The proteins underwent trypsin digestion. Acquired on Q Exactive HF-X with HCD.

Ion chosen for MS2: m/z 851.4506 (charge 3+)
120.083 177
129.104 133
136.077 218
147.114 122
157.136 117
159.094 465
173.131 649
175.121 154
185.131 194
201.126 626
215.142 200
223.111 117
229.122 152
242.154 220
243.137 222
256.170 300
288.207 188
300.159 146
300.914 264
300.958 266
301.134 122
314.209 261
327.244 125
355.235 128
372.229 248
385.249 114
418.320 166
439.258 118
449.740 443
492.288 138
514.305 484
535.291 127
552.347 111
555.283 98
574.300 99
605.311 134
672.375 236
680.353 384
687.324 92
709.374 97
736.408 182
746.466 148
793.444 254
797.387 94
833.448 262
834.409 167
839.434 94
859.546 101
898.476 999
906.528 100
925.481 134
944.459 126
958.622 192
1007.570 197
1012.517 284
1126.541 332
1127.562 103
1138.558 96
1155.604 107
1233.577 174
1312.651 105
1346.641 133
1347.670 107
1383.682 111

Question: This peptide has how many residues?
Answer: 23 residues.

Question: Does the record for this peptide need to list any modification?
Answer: No, none to report.

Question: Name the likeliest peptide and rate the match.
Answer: TVLADLDNTLLAWNNPEGTPELR
Probability correct: 99%

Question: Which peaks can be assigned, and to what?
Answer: 159.09 = Imm-W; 173.13 = a2; 175.12 = y1; 201.13 = b2; 215.14 = int TL; 229.12 = int DL; 243.14 = int EL; 288.21 = y2; 300.16 = int LAD; 301.13 = int WN; 314.21 = b3; 385.25 = b4; 449.74 = y8++; 514.31 = y4; 672.38 = y6; 898.48 = y8; 925.48 = b9-H2O; 1012.52 = y9; 1312.65 = y11; 1383.68 = y12
Apparently also in the isolation window: ALAVLSMAFFDYPQK (2+, m/z 850.95): 147.11 = y1; 185.13 = b2; 256.17 = b3; 372.23 = y3; 535.29 = y4; 797.39 = y6; 944.46 = y7; 1233.58 = y10